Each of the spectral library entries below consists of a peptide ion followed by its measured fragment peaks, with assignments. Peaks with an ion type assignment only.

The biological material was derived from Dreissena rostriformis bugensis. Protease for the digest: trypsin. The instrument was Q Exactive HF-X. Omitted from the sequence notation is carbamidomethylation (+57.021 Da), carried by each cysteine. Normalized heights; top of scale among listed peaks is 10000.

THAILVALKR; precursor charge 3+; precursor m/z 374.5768
mz[110.0716]=10000 immonium H;
mz[129.1132]=758 immonium R;
mz[158.0921]=1270 y1-NH3;
mz[175.1193]=7438 y1;
mz[239.1138]=3101 b2;
mz[244.1672]=1993 y4^2;
mz[303.2140]=1411 y2;
mz[310.1513]=2744 b3;
mz[416.2977]=2310 y3;
mz[423.2379]=2956 b4;
mz[487.3339]=6290 y4;
mz[536.3173]=1464 b5;
mz[586.4052]=2287 y5;
mz[699.4861]=1682 y6
Est. probability: 99%